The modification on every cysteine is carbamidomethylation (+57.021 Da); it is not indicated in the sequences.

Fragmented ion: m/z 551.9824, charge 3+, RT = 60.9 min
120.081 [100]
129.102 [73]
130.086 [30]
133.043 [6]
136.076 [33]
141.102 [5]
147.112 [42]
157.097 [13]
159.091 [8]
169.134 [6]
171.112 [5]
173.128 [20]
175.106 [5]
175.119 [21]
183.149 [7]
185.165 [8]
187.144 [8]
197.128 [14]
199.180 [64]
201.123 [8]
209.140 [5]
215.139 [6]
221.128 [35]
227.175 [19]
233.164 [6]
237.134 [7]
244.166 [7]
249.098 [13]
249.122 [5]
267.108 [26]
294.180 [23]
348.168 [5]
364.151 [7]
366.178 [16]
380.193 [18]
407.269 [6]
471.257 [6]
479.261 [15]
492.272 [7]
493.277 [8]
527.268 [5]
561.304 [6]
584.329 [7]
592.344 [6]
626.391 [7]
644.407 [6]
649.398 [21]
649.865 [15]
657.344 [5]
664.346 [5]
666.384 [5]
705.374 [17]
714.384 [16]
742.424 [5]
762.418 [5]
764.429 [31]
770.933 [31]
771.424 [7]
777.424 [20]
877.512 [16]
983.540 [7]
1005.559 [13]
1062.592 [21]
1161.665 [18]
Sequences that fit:
* LLEHVGQLDK[GG]LFK (confident)
PTMs: a diglycine remnant of ubiquitin on K10
Elemental formula: C76H124N20O21
Precursor mass error: +0.2 ppm
Matched intensity: 70%
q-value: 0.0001
Protein match: Telomerase protein component 1 (Tep1, P97499)
Residues: 861-873
Fragment annotation:
120.081 [100] Imm-F
129.102 [73] y1-H2O
130.086 [30] y1-NH3
133.043 [6] none
136.076 [33] none
141.102 [5] none
147.112 [42] y1
157.097 [13] internal VG
159.091 [8] none
169.134 [6] none
171.112 [5] none
173.128 [20] none
175.106 [5] none
175.119 [21] none
183.149 [7] none
185.165 [8] none
187.144 [8] none
197.128 [14] none
199.180 [64] a2
201.123 [8] none
209.140 [5] internal HV-CO
215.139 [6] none
221.128 [35] none
227.175 [19] b2
233.164 [6] none
237.134 [7] internal HV
244.166 [7] none
249.098 [13] internal EH-H2O
249.122 [5] none
267.108 [26] internal EH
294.180 [23] y2
348.168 [5] internal EHV-H2O
364.151 [7] none
366.178 [16] internal EHV
380.193 [18] internal LEH
407.269 [6] y3
471.257 [6] internal LDK[GG]
479.261 [15] internal LEHV
492.272 [7] none
493.277 [8] b4
527.268 [5] none
561.304 [6] none
584.329 [7] none
592.344 [6] b5
626.391 [7] none
644.407 [6] none
649.398 [21] y4
649.865 [15] y10++
657.344 [5] none
664.346 [5] none
666.384 [5] none
705.374 [17] y11-H2O++
714.384 [16] y11++
742.424 [5] none
762.418 [5] y12-NH3++
764.429 [31] y5
770.933 [31] y12++
771.424 [7] none
777.424 [20] b7
877.512 [16] y6
983.540 [7] none
1005.559 [13] none
1062.592 [21] y8
1161.665 [18] y9

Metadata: The sample was sourced from Mus musculus. Digestion protease: trypsin. Recorded with HCD fragmentation (instrument: Q Exactive).